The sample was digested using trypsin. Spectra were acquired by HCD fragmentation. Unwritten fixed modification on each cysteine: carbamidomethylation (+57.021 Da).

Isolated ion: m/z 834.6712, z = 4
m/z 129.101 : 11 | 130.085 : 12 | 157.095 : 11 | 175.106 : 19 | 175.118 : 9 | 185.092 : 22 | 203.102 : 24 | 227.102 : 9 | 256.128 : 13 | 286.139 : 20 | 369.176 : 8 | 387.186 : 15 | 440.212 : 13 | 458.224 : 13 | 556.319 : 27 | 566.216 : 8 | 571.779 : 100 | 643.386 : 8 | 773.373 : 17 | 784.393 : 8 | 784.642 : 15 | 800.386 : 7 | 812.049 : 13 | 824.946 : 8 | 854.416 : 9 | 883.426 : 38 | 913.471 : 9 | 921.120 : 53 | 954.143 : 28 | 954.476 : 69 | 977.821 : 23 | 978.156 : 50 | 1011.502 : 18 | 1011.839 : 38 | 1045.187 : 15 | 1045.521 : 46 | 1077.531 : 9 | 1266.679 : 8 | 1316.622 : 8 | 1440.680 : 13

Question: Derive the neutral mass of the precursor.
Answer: Subtract 1.00728 from the m/z and multiply the result by 4: 3334.656 Da.

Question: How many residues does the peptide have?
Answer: Residue count: 29.

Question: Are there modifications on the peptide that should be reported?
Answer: Yes. To be listed: deamidation on N19.

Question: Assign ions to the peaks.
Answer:
- y10 2+, 571.779
- y24 3+ isotope, 954.476
- y23 3+, 921.120
- y25 3+ isotope, 978.156
- y27 3+ isotope, 1045.521
- y22 3+, 883.426
- y26 3+ isotope, 1011.839
- y24 3+, 954.143
- y5, 556.319
- b2, 203.102
- y25 3+, 977.821
- b2-H2O, 185.092
- b3-H2O, 286.139
- a2, 175.106
- y26 3+, 1011.502
- y19 3+, 773.373
- y27 3+, 1045.187
- b4-H2O, 387.186
- b5-H2O, 458.224
- internal VG-CO, 129.101
- internal VG, 157.095
- y21 3+, 854.416
- y1, 175.118
- y15 2+, 913.471
- y7, 800.386

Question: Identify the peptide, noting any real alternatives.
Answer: TTTTAVISKDFTEDRIWLN[+0.9840]GREEDVGQPR, almost certain

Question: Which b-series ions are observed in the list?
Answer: b2.

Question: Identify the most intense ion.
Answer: m/z 571.779 is labelled y10 2+, which refers to the last 10 residues (GREEDVGQPR), charge 2+.

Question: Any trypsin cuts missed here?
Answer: 3 in total, after K9, R15 and R21.